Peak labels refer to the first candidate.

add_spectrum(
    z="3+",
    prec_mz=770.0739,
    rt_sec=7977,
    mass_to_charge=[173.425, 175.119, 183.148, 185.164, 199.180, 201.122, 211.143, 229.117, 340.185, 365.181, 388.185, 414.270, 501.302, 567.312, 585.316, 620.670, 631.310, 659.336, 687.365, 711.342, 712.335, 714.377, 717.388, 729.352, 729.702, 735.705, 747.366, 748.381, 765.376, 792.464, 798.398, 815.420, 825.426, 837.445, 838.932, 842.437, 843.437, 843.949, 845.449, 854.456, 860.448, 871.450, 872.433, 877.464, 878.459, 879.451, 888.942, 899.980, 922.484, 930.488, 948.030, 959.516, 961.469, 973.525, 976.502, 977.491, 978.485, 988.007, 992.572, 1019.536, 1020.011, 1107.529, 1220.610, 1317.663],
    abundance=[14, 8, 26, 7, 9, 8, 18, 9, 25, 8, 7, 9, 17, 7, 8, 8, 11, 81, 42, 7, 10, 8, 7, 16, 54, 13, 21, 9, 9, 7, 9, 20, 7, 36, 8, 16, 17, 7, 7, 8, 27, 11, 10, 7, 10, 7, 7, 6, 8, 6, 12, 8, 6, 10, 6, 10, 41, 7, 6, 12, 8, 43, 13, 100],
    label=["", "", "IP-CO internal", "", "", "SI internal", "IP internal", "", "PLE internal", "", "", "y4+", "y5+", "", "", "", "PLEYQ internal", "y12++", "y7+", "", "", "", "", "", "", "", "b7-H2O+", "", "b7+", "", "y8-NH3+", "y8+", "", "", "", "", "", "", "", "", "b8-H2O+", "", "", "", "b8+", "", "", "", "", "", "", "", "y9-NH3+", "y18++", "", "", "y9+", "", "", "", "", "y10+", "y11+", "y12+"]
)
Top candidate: QFSISTTLIPLEYQGESGPIK
Confidence in the match: firm
Mods: none
Formula: C105H166N24O34
Mass error: +0.0 ppm
Share of listed intensity explained: 55%
Protein match: Putative translation elongation factor G (CLOSTASPAR_05682, C0D8T3)
Position in protein: 59-79

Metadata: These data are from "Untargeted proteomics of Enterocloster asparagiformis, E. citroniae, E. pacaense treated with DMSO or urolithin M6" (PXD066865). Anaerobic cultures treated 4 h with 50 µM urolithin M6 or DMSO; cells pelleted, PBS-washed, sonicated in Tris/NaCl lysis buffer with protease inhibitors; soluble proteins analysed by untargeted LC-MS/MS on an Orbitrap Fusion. Experimental condition: material: cell lysate; treatment: vehicle (DMSO); time: 4 h. The sample was digested using trypsin. Spectrometer: Orbitrap Fusion.